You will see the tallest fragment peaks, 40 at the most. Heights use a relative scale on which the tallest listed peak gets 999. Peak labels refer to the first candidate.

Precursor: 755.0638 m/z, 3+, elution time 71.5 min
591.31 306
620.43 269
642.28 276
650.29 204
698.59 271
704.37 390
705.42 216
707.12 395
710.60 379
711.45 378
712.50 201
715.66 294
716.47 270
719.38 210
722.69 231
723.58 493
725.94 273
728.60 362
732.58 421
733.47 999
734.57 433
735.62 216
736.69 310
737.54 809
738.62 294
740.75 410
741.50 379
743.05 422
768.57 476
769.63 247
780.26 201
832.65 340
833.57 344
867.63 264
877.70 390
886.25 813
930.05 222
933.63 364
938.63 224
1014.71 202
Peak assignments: y6 at 620.43, y7 at 733.47, y8 at 832.65, y9 at 933.63, b6 at 591.31, b7 at 704.37, b8 at 833.57, b7+i at 705.42, y7+i at 734.57
Candidate: SGAYIVIEPTEGLTVIDVN[Deamidated]SGK
Confidence: probable, 85%
Modifications: deamidation on N19; Chemical formula: C100H163N23O36; Calculated mass: 2262.1631 Da; Intensity explained: 26%; Bonds covered: 7 of 21; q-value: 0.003; Observed mass: 2262.170 Da; Order not shown by the fragments: S1-V6, P9-L13, D17-K22

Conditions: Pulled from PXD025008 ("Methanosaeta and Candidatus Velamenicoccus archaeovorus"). The sample: run type: fraction series; organism: Methanosaeta and Candidatus Velamenicoccus archaeovorus (enrichment culture); material: cells; medium: methanogenic medium with limonene as carbon source; extract: 10 000 S pellet (10kS cells); fraction: gel slice 01. Proteolysis: trypsin. The fragmentation method was CID, and the measurements were made on LTQ Orbitrap Velos. Expect fragment mass errors of up to 0.5 m/z.